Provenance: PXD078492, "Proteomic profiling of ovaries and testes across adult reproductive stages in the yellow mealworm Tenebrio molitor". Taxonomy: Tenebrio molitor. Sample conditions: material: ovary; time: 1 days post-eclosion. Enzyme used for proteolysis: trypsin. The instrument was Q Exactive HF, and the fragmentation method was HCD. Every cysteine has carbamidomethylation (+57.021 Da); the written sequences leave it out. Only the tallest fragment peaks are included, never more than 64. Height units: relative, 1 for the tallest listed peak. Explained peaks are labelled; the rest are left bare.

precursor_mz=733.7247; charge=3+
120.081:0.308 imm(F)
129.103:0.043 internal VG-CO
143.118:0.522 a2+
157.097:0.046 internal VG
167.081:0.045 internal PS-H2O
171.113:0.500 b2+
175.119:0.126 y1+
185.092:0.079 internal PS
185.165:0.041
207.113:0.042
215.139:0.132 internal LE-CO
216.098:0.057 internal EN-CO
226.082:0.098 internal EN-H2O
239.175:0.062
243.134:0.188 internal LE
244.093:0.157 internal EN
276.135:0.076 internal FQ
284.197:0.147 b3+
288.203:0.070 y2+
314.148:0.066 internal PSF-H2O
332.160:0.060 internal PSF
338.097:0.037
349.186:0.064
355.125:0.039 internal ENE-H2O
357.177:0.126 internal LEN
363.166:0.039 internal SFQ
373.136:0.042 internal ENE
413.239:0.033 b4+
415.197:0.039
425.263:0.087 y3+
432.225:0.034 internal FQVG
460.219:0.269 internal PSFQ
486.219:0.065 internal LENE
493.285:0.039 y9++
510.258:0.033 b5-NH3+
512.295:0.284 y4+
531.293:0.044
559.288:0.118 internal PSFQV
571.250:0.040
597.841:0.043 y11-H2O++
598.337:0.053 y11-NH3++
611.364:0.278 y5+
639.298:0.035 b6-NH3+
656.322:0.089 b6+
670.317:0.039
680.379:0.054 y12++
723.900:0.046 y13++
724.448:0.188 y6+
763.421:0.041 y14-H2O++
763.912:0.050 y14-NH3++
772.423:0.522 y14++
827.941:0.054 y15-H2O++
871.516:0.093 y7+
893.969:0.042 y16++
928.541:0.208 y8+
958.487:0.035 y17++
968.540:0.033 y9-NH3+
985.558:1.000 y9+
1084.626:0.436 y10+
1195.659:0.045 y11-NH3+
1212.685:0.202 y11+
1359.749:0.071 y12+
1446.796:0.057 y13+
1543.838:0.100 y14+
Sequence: AVLENEPSFQVGGFIVSHLR (very strong)
Formula: C100H155N27O29
Monoisotopic mass: 2198.1484 Da
Error: +1.8 ppm
Cleavages seen: 17 of 19
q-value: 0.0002
Source protein: Apolipophorin (GEV33_014302, A0A8J6LD42)
Protein positions: 556-575
Organism: Tenebrio molitor